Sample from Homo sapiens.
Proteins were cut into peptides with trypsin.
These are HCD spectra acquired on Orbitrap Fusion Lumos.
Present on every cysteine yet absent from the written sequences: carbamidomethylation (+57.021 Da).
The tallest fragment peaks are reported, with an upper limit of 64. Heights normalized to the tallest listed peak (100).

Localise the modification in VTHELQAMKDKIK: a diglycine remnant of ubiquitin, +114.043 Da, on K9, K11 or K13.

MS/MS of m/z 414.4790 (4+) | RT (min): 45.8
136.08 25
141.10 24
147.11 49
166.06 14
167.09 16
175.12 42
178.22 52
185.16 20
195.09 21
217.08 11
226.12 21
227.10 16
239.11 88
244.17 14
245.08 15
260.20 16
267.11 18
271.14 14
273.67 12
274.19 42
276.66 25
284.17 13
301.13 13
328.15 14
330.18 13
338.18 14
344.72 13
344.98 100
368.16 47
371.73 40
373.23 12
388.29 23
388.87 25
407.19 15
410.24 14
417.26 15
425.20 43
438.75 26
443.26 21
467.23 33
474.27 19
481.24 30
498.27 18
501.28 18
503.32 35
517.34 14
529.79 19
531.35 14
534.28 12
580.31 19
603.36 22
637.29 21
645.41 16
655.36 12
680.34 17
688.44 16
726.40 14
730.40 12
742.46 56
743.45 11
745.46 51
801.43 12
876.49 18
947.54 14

Putting the modification on K9 matches y3 at 388.29 and y4 at 503.32; putting it on K11 does not. Fits K9, not K13: y1 at 147.11, y3 at 388.29 and y4 at 503.32. K9 bears the modification, and the peptide is VTHELQAMK(+114.04)DKIK.

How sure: confident, 99%
Fragment ions:
* 147.11 = y1
* 260.20 = y2
* 338.18 = b3
* 368.16 = int. THE
* 373.23 = y5++
* 388.29 = y3
* 438.75 = y6++
* 467.23 = b4
* 474.27 = y7++
* 481.24 = int. THEL
* 503.32 = y4
* 529.79 = y8-NH3++
* 580.31 = b5
* 745.46 = y5
* 876.49 = y6
* 947.54 = y7